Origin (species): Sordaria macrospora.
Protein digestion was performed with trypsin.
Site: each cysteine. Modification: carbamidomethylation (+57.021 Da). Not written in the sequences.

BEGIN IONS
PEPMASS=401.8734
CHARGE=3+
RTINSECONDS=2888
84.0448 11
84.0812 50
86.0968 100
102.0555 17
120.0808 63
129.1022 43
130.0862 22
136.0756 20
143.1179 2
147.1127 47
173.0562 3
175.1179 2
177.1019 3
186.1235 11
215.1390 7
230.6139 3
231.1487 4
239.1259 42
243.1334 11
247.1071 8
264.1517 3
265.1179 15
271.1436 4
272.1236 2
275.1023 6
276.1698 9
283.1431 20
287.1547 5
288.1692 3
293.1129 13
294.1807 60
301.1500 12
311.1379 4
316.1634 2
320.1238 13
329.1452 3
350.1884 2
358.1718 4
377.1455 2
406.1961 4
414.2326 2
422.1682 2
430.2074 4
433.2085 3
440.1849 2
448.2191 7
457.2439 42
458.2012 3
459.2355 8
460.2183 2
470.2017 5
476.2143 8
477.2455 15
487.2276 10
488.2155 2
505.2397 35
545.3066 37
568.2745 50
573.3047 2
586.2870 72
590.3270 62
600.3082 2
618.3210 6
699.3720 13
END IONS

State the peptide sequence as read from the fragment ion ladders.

The uncharged mass of the precursor at m/z 401.8734 (3+) is 1202.598 Da.

y ions: C-terminus first, starting mass water plus a proton (19.018):
y1 147.1127: +128.0949 = K
y2 294.1807: +147.0680 = F
y3 457.2439: +163.0632 = Y
y4 586.2870: +129.0431 = E
y5 699.3720: +113.0850 = L/I
Going from the last y ion to the whole peptide (MH+): 504.23 = an unresolved gap

Take a proton (1.007) as the start and read the b series from the N-terminus:
b2 186.1235: +185.1162 = possibly G + K
b3 301.1500: +115.0265 = D
b4 358.1718: +57.0218 = G
b5 505.2397: +147.0679 = F
b6 618.3210: +113.0813 = L/I

So far the sequence reads [185.1162 Da]DGFLEYFK, with masses in place of the unread parts. Each L may be isoleucine.

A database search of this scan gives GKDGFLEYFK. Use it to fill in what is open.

Gap 185.1162 -> GK (185.116)
Its calculated mass is 1202.597 Da, and the precursor gives 1202.598.

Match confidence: firm, 99%
Peak identities:
147.1127: y1
294.1807: y2
457.2439: y3
586.2870: y4
699.3720: y5
350.1884: y5²⁺
186.1235: b2
301.1500: b3
358.1718: b4
505.2397: b5
618.3210: b6
129.1022: y1-H2O
130.0862: y1-NH3
276.1698: y2-H2O
568.2745: y4-H2O
283.1431: b3-H2O
487.2276: b5-H2O
488.2155: b5-NH3
600.3082: b6-H2O
477.2455: a5
590.3270: a6
173.0562: internal DG
215.1390: internal LE-CO
243.1334: internal LE
265.1179: internal EY-CO
275.1023: internal EY-H2O
293.1129: internal EY
311.1379: internal YF
320.1238: internal DGF
406.1961: internal LEY
433.2085: internal DGFL
448.2191: internal KDGF
84.0448: immonium E-H2O
84.0812: immonium K-NH3
86.0968: immonium L/I
102.0555: immonium E
120.0808: immonium F
136.0756: immonium Y